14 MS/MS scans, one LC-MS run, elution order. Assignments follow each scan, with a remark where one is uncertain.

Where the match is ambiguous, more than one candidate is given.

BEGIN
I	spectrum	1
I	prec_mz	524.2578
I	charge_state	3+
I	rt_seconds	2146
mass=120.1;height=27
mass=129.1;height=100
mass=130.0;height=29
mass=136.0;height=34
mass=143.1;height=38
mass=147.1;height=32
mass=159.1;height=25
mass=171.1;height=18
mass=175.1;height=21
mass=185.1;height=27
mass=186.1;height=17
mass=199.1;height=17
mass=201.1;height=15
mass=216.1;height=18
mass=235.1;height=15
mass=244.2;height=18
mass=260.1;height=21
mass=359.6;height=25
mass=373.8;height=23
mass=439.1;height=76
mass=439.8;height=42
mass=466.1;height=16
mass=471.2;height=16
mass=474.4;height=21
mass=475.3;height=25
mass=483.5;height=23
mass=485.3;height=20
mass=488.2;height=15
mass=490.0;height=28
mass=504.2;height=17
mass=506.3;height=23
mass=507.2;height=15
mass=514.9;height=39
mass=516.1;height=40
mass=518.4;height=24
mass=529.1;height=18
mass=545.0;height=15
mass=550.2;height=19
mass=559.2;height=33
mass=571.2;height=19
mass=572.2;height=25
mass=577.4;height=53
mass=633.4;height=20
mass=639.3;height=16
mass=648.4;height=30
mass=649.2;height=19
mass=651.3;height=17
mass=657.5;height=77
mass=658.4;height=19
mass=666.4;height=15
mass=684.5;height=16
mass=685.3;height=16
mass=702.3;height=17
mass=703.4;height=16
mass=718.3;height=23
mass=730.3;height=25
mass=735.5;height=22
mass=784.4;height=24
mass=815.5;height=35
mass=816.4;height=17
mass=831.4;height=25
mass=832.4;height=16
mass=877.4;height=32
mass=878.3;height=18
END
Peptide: TGVC(cam)PSHESLGE(cam)LK
Confidence: uncertain
Competing matches: TGVC(cam)PSHE(cam)SLGELK (outside chance)
The doubt is over which residue is modified.
Fragment assignments (first sequence): {"y1": 147.1, "y2": 260.1, "y9^2+": 529.1, "y10^2+": 577.4, "y11^2+": 657.5, "y13^2+": 735.5, "b2": 159.1, "b5": 514.9, "y1-H2O": 129.1, "y8^2+ or y4-H2O": 485.3, "precursor-H2O^3+": 518.4}

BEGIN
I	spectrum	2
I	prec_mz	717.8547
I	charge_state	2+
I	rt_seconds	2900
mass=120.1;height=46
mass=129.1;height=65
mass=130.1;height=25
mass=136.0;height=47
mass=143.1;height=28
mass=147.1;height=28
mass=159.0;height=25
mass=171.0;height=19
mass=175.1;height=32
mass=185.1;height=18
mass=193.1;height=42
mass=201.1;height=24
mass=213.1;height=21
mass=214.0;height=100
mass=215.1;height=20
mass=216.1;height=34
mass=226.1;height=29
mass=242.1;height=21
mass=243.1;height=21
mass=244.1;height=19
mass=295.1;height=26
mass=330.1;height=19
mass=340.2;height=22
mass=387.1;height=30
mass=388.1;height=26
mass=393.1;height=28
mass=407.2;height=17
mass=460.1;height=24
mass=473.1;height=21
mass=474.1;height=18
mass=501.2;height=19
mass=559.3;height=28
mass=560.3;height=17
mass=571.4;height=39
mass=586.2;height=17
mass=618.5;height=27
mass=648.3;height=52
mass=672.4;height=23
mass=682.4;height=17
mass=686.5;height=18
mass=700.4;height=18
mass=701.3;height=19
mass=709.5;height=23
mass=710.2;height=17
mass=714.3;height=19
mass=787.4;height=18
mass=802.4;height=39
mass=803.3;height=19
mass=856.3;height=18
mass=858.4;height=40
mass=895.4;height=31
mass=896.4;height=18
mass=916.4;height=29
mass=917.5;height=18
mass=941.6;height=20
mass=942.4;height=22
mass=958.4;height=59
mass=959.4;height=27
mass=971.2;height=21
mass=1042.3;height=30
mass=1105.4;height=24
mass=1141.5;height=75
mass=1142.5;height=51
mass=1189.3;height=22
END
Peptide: TNNFGNDIVVE(cam)R
Confidence: favoured
Fragment assignments: {"y1": 175.1, "y4": 559.3, "y5": 672.4, "y6": 787.4, "y8": 958.4, "y9": 1105.4, "b2": 216.1, "b3": 330.1, "b6": 648.3, "b8-H2O": 858.4, "b4-NH3 or y3": 460.1, "imm(F)": 120.1, "y8 isotope": 959.4}

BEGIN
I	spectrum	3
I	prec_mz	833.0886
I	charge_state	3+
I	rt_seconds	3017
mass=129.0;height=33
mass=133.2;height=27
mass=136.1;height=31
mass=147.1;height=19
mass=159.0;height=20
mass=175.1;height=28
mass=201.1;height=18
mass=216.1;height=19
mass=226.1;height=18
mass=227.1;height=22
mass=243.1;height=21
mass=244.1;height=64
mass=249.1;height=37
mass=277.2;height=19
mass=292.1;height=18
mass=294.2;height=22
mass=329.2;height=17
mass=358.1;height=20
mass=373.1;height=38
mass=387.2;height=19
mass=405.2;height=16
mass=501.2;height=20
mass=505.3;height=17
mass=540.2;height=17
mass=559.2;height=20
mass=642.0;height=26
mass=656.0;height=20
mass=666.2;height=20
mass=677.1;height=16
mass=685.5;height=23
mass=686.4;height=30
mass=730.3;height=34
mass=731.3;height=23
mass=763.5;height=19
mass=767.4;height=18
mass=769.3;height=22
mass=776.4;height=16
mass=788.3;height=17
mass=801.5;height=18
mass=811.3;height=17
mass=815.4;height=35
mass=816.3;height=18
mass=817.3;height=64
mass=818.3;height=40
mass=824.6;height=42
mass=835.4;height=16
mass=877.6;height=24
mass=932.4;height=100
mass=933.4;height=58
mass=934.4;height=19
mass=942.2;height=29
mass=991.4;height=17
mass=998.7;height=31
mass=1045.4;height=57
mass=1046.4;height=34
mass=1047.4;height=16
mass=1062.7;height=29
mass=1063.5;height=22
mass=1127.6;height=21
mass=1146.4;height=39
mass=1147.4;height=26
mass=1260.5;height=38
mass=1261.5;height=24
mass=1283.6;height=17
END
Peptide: DQEGALEDINEPVTIKDQKPEK at M+1
Confidence: secure
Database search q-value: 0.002
Protein match: Class II aldolase/adducin N-terminal domain-containing protein (A0A913WXE9)
Organism: Exaiptasia diaphana
Stretches of unproven order: D1-Q2, E3-A5, E7-I9, N10-E11, P12-E21
Fragment assignments: {"y1": 147.1, "y11^2+": 642.0, "y13^2+": 763.5, "y16^2+": 942.2, "y17^3+": 666.2, "b2": 244.1, "y1-H2O": 129.0, "b2-H2O": 226.1, "b2-NH3": 227.1, "a2": 216.1, "y3 or b3": 373.1, "b5 or y4": 501.2, "y17^2+ or b18^2+": 998.7, "y19^2+ or b19^2+": 1062.7}

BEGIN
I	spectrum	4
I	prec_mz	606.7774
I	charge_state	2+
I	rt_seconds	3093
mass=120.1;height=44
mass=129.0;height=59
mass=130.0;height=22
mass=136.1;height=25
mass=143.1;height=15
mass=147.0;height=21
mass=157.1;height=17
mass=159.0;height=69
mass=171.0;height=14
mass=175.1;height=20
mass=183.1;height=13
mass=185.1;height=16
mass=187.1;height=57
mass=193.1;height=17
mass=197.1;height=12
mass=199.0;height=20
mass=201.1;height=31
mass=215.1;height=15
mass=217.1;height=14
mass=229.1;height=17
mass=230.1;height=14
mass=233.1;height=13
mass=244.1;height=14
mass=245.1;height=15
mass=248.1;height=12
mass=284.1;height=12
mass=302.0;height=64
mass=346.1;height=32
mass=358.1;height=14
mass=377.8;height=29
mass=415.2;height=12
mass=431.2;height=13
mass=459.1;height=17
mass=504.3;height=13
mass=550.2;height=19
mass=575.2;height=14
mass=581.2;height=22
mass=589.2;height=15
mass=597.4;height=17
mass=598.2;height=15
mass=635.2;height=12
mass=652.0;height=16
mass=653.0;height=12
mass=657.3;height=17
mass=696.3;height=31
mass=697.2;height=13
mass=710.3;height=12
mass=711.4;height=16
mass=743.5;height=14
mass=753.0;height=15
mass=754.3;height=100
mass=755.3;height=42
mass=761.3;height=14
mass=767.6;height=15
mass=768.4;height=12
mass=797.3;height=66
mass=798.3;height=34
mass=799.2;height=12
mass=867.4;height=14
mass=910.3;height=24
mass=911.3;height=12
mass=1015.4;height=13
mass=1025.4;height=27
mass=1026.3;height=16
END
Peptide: DADLTDFDATK at M+1
Confidence: secure
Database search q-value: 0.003
Protein match: GDP-L-fucose synthase (A0A913WTQ8)
Organism: Exaiptasia diaphana
Stretches of unproven order: D1-A2, F7-A9
Fragment assignments: {"y1": 147.0, "y2": 248.1, "y5": 581.2, "y6": 696.3, "y7": 797.3, "y8": 910.3, "y9": 1025.4, "b2": 187.1, "b3": 302.0, "b4": 415.2, "y1-H2O": 129.0, "b3-H2O": 284.1, "a2": 159.0, "precursor-H2O^2+": 597.4, "imm(F)": 120.1, "y6 isotope": 697.2, "y7 isotope": 798.3, "y8 isotope": 911.3, "y9 isotope": 1026.3}

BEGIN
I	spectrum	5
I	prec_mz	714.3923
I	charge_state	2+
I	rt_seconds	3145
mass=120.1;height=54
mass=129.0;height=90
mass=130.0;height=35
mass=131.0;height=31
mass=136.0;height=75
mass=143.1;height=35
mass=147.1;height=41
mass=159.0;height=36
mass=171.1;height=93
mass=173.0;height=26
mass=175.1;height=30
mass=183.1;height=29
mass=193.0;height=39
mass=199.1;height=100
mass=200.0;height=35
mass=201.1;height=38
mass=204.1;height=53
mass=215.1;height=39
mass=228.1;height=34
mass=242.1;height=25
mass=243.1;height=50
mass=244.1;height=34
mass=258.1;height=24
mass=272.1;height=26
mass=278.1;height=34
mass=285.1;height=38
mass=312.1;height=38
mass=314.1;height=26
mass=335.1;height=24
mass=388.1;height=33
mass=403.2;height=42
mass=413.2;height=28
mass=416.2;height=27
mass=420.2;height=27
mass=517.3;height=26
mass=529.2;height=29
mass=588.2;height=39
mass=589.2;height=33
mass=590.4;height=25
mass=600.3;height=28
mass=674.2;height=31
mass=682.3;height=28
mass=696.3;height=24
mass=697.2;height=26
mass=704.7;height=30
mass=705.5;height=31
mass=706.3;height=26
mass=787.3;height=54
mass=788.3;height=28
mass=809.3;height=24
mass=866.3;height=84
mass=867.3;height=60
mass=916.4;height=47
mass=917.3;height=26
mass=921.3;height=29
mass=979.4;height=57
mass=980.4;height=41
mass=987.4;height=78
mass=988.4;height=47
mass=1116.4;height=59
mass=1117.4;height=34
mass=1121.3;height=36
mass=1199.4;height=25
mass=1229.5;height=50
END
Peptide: VVLEAEAQAE(cam)AIK
Confidence: favoured
Fragment assignments: {"y1": 147.1, "y4": 517.3, "y5": 588.2, "y7": 787.3, "y8": 916.4, "y9": 987.4, "y10": 1116.4, "y11": 1229.5, "b2": 199.1, "b3": 312.1, "y1-H2O": 129.0, "y2-H2O": 242.1, "y3-NH3": 314.1, "a2": 171.1, "a4": 413.2, "precursor-H2O^2+": 705.5, "y7 isotope": 788.3, "y8 isotope": 917.3, "y9 isotope": 988.4, "y10 isotope": 1117.4}

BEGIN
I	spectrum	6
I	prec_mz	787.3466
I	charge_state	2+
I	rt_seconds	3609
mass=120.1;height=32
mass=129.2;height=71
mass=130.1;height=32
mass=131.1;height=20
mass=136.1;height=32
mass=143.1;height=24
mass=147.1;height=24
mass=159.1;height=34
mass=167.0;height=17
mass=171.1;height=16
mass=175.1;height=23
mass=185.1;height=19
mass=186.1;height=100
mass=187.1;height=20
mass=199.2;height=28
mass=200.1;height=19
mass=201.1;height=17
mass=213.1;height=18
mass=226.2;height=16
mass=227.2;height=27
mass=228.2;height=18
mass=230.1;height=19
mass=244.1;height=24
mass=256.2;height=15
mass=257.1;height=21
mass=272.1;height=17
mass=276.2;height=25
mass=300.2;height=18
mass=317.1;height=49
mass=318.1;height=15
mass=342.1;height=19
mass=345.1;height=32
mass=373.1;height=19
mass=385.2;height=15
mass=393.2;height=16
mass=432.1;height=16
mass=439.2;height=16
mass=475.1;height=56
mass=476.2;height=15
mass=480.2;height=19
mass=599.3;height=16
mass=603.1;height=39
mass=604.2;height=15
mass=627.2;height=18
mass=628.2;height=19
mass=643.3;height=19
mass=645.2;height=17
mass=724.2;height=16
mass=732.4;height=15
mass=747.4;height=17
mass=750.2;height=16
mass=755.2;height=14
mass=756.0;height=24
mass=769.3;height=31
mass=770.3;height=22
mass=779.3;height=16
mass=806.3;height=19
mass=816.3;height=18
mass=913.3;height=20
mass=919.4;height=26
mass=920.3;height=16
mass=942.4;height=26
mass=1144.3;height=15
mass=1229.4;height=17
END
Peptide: (cam)-TWSTQYFKPEDD
Confidence: favoured
Fragment assignments: {"y4": 475.1, "y5": 603.1, "y6": 750.2, "y7": 913.3, "y10": 1229.4, "b2": 345.1, "b3": 432.1, "b5-H2O": 643.3, "b6-H2O": 806.3, "a2": 317.1, "imm(F)": 120.1, "imm(Y)": 136.1, "y4 isotope": 476.2, "y5 isotope": 604.2}

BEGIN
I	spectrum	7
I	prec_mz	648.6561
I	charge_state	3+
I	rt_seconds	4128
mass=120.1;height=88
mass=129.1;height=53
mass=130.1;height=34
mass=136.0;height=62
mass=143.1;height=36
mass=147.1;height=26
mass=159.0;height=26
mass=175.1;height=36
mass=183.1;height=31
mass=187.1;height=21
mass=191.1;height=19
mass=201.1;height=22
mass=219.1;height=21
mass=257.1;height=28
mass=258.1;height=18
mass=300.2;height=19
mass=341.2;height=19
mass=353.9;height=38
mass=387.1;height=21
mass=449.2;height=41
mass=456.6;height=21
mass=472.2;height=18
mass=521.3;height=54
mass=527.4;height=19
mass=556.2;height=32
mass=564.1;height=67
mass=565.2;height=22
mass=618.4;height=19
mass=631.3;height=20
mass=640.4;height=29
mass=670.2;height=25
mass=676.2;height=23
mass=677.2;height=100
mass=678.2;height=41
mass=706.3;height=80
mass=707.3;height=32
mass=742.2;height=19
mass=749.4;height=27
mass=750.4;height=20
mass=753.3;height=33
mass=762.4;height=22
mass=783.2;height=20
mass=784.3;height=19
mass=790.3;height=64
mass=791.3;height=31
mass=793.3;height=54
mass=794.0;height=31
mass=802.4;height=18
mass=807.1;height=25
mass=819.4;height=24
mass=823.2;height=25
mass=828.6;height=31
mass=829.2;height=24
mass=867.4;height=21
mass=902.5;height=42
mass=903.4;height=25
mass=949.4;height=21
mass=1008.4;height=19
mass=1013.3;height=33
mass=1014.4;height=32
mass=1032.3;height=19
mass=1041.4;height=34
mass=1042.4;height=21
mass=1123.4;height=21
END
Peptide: (cam)-NKSPGEIEELILDNC(cam)R
Confidence: uncertain
Competing matches: NK(cam)SPGEIEELILDNC(cam)R (outside chance)
The doubt is over which residue is modified.
Fragment assignments (first sequence): {"y1": 175.1, "y3": 449.2, "y4": 564.1, "y5": 677.2, "y6": 790.3, "y7": 903.4, "y8": 1032.3, "y14^2+": 823.2, "b2": 300.2, "b3": 387.1, "b6": 670.2, "b7": 783.2, "b8^2+": 456.6, "b9": 1041.4, "b9^2+": 521.3, "y4 isotope": 565.2, "y5 isotope": 678.2, "y6 isotope": 791.3, "b9 isotope": 1042.4}

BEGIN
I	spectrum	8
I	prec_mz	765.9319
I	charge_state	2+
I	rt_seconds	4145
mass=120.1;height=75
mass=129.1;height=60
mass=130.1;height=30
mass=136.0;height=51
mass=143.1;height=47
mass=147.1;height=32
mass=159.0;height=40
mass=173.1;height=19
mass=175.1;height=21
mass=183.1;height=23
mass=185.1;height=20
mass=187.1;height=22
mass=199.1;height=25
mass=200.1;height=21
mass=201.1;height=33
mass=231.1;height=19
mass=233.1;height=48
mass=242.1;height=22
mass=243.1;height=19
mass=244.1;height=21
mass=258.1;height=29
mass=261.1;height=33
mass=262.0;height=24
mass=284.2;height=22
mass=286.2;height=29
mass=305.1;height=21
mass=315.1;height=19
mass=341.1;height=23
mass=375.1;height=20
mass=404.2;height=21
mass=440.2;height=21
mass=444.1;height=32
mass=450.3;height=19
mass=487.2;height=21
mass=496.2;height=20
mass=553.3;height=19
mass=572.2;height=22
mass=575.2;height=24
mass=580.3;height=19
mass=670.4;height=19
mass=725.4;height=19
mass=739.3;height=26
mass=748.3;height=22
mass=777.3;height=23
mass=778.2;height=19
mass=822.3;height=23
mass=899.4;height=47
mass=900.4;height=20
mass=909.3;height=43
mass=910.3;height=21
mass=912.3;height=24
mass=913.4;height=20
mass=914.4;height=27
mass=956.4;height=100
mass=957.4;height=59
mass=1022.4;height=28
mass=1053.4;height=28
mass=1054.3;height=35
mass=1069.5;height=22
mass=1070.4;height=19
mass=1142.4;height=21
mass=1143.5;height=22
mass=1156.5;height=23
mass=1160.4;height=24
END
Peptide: IFNSLGPE(cam)VLVSAK
Confidence: favoured
Fragment assignments: {"y1": 147.1, "y3": 305.1, "y4": 404.2, "y8": 899.4, "y8^2+": 450.3, "y9": 956.4, "y10": 1069.5, "y11": 1156.5, "b2": 261.1, "b3": 375.1, "b5": 575.2, "y1-H2O": 129.1, "b4-H2O": 444.1, "a2": 233.1, "imm(F)": 120.1, "y8 isotope": 900.4, "y9 isotope": 957.4, "y10 isotope": 1070.4}

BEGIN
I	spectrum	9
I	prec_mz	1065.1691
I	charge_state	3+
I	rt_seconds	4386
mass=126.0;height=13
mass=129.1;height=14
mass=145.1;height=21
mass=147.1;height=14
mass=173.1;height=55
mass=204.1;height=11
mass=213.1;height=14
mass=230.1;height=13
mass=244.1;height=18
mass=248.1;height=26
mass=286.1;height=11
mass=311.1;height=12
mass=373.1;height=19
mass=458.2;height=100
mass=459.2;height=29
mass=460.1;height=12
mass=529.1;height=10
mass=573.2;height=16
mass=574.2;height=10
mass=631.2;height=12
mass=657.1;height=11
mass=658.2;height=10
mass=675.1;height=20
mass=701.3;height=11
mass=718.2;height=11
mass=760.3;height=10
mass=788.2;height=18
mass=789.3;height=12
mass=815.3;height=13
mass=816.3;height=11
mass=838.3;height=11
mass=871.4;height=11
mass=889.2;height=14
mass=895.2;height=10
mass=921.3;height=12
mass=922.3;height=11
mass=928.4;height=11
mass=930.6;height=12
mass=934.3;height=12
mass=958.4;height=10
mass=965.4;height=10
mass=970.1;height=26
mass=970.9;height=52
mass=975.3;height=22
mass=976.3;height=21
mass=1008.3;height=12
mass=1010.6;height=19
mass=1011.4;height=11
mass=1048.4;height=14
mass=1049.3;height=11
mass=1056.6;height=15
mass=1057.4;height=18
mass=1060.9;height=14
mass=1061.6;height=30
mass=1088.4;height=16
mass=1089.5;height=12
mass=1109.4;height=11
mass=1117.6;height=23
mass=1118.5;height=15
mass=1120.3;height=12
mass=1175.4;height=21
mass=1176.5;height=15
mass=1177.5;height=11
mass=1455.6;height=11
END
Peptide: TAIPDC(cam)SSQLTC(cam)AADQE(cam)LSLC(cam)NKDPLTK
Confidence: outside chance
Competing matches: TAIPDC(cam)SSQLTC(cam)AAD(cam)QELSLC(cam)NKDPLTK (outside chance)
The doubt is over which residue is modified.
Fragment assignments (first sequence): {"y1": 147.1, "y2": 248.1, "y4": 458.2, "y5": 573.2, "y6": 701.3, "y7": 815.3, "y8": 975.3, "y9": 1088.4, "y10": 1175.4, "y15^2+": 895.2, "y16^2+": 930.6, "y17^2+": 1010.6, "y18^2+": 1060.9, "y19^2+": 1117.6, "b2": 173.1, "b3": 286.1, "y1-H2O": 129.1, "y8-NH3": 958.4, "a2": 145.1, "y2-H2O or y4^2+": 230.1, "y4 isotope": 459.2, "y9 isotope": 1089.5, "y10 isotope": 1176.5}

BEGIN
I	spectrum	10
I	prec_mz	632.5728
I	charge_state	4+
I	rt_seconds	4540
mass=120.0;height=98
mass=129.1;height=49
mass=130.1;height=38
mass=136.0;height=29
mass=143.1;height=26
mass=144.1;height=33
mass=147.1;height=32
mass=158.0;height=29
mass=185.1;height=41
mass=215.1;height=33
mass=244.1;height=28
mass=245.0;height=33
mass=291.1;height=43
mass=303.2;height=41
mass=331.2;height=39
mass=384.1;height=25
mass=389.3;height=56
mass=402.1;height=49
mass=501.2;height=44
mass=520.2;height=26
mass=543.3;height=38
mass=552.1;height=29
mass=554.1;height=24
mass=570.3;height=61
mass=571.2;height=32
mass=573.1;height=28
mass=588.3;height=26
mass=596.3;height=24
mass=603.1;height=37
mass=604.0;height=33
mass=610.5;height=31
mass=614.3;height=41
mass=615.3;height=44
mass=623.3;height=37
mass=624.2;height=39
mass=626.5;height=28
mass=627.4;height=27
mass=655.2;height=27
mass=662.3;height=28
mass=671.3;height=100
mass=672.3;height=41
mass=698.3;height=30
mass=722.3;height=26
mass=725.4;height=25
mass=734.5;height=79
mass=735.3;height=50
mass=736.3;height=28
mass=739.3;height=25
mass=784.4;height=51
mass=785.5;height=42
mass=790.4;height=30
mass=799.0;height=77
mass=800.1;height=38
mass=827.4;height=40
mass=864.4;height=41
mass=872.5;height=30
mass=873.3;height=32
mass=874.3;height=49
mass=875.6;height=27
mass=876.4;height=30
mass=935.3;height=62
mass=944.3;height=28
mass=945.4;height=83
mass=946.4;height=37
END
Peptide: RFDKDN(deam)GGSLNFDEFLTGLRPK
Confidence: favoured
Competing matches: RFDKDNGGSLN(deam)FDEFLTGLRPK (outside chance)
The doubt is over which residue is modified.
Protein match: EF-hand domain-containing protein (A0A913X2K3)
Organism: Exaiptasia diaphana
Fragment assignments (first sequence): {"y1": 147.1, "y2": 244.1, "y5": 570.3, "y6": 671.3, "y7": 784.4, "y10^2+": 588.3, "y16^2+": 876.4, "b5": 662.3, "b6^2+": 389.3, "b11^2+": 603.1, "b13^2+": 734.5, "b14^2+": 799.0, "b15^2+": 872.5, "b13-H2O^2+": 725.4, "a1 or y1-H2O": 129.1, "imm(F)": 120.0, "y6 isotope": 672.3}

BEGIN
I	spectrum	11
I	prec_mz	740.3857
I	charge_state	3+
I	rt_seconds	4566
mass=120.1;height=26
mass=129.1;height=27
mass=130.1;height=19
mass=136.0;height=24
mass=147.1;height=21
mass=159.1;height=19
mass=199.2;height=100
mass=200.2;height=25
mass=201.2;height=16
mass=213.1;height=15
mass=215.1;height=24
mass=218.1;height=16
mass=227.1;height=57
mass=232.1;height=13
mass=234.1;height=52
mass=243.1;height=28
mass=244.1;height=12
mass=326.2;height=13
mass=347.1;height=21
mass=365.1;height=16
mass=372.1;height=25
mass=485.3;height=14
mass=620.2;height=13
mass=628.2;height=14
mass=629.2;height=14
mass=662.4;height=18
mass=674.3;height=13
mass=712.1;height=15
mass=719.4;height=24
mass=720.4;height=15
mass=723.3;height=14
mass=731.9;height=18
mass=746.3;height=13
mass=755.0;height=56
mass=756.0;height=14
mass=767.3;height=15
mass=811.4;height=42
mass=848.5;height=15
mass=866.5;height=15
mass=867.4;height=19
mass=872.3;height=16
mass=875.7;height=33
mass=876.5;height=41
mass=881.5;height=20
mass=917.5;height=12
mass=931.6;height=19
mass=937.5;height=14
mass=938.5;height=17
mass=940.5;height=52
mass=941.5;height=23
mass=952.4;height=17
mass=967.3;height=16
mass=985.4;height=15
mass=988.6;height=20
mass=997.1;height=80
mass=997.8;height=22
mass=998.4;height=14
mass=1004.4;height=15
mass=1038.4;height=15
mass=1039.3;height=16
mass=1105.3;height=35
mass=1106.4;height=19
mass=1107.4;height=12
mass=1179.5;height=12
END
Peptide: LILEEIANSGH(cam)LNTYEFAK
Confidence: favoured
Fragment assignments: {"y1": 147.1, "y2": 218.1, "y3": 365.1, "y7": 872.3, "y8": 985.4, "y9": 1179.5, "y11^2+": 662.4, "y12^2+": 719.4, "y13^2+": 755.0, "y14^2+": 811.4, "y15^2+": 875.7, "y16^2+": 940.5, "y17^2+": 997.1, "b2": 227.1, "b12^2+": 674.3, "y1-H2O": 129.1, "a2": 199.2, "imm(F)": 120.1, "imm(Y)": 136.0}

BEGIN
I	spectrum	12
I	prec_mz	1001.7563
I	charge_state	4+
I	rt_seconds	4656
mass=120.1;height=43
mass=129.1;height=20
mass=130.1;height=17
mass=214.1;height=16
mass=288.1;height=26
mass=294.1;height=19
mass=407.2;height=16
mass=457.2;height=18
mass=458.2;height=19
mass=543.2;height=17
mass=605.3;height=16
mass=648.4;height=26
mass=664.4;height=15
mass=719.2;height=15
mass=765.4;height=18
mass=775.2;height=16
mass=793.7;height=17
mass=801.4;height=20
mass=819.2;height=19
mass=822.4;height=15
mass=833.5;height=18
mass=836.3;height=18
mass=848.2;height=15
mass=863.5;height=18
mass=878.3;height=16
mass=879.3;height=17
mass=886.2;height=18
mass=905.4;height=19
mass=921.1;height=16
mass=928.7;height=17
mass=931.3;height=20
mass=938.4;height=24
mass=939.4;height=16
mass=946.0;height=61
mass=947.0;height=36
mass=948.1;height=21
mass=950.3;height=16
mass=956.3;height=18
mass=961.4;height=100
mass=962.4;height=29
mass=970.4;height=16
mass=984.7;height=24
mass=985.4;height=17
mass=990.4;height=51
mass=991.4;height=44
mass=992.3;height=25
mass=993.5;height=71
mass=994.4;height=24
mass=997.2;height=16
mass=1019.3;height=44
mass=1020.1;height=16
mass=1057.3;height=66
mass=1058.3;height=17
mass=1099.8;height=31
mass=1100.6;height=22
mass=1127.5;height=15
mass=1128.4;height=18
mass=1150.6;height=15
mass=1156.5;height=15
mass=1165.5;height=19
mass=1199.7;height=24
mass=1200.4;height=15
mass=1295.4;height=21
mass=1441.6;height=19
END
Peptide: GTFTSEGGVLSSPETGVSIH(cam)IPQGAIEPNKEQEIYFK
Confidence: favoured
Competing matches: GTFTSEGGVLSSPE(cam)TGVSIHIPQGAIEPNKEQEIYFK (outside chance)
The doubt is over which residue is modified.
Fragment assignments (first sequence): {"y2": 294.1, "y3": 457.2, "y7": 956.3, "y10^2+": 648.4, "y16^2+": 946.0, "y18^2+": 1099.8, "y19^2+": 1156.5, "y20^2+": 1199.7, "y25^2+": 1441.6, "y25^3+": 961.4, "y26^3+": 990.4, "y27^3+": 1019.3, "b4": 407.2, "b9": 836.3, "y1-H2O": 129.1, "y7-H2O": 938.4, "b3-H2O": 288.1, "b6-H2O": 605.3, "b8-H2O": 719.2, "y14^2+ or y21^3+": 833.5, "b21^2+ or y28^3+": 1057.3, "imm(F)": 120.1, "y7-H2O isotope": 939.4}

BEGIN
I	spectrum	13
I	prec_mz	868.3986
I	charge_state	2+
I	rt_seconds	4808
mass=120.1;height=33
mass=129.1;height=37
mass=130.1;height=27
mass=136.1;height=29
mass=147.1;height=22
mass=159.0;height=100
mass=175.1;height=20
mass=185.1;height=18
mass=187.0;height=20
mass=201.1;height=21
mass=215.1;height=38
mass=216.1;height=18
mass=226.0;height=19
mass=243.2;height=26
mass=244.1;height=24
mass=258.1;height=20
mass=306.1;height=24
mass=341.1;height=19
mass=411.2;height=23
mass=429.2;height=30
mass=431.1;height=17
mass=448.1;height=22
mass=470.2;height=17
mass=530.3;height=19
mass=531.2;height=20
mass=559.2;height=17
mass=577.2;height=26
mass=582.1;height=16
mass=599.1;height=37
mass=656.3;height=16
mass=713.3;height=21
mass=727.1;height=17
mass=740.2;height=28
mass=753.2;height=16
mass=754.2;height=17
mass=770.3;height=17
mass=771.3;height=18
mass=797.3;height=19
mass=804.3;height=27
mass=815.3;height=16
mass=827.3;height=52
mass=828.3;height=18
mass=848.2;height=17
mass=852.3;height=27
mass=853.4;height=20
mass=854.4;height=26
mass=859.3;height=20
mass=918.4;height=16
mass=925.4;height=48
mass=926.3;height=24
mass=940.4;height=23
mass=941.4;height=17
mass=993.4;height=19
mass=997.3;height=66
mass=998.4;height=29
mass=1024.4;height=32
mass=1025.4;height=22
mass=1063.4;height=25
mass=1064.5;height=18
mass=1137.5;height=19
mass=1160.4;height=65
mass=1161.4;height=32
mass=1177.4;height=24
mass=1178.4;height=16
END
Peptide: EIWFYGLSYED(cam)EK
Confidence: favoured
Competing matches: EIWFYGLSYEDE(cam)K (outside chance)
The doubt is over which residue is modified.
Fragment assignments (first sequence): {"y1": 147.1, "y3": 448.1, "y4": 577.2, "y5": 740.2, "y6": 827.3, "y7": 940.4, "y8": 997.3, "y9": 1160.4, "b2": 243.2, "b3": 429.2, "y1-H2O": 129.1, "y2-H2O": 258.1, "y3-NH3": 431.1, "y4-H2O": 559.2, "b3-H2O": 411.2, "a2": 215.1, "precursor-H2O^2+": 859.3, "imm(F)": 120.1, "imm(Y)": 136.1, "imm(W)": 159.0, "y6 isotope": 828.3, "y7 isotope": 941.4, "y8 isotope": 998.4, "y9 isotope": 1161.4}

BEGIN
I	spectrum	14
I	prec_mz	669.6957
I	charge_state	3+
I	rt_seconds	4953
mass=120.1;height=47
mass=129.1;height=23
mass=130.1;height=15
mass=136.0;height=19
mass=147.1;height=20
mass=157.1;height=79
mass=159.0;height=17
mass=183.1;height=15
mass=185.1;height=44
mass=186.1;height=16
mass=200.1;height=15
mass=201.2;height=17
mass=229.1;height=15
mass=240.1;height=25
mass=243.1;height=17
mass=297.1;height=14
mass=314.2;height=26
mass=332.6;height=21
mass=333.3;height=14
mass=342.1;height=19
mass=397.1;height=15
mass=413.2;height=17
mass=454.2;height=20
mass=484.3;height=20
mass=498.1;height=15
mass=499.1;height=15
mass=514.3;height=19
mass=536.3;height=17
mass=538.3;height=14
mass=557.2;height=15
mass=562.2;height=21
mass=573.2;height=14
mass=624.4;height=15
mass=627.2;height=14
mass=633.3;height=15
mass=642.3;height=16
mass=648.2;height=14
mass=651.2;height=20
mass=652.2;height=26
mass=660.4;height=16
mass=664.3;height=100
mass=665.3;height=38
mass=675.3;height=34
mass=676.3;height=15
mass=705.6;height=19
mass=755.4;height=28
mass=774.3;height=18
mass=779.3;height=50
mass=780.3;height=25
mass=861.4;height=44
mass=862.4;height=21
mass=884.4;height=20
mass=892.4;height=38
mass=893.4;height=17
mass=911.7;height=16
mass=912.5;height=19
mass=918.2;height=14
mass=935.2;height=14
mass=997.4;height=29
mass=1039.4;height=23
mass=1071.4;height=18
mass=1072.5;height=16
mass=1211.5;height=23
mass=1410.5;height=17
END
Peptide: AIANQVAQD(cam)FLDPLGHLK
Confidence: favoured
Fragment assignments: {"y1": 147.1, "y3": 397.1, "y4": 454.2, "y6": 664.3, "y6^2+": 332.6, "y7": 779.3, "y8": 892.4, "y9": 1039.4, "y10": 1211.5, "y12": 1410.5, "y13^2+": 755.4, "y16^2+": 911.7, "b2": 185.1, "b5": 498.1, "y2-NH3": 243.1, "b7-NH3": 651.2, "a2": 157.1, "a4": 342.1, "imm(F)": 120.1, "y6 isotope": 665.3, "y7 isotope": 780.3, "y8 isotope": 893.4}

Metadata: Sample source (organism): Exaiptasia diaphana. Experimental condition: material: host tissue fraction (symbionts removed). Protease used: trypsin. The fragmentation method was HCD, and the measurements were made on Orbitrap Fusion Lumos. Fragment m/z values are accurate only to about 0.5.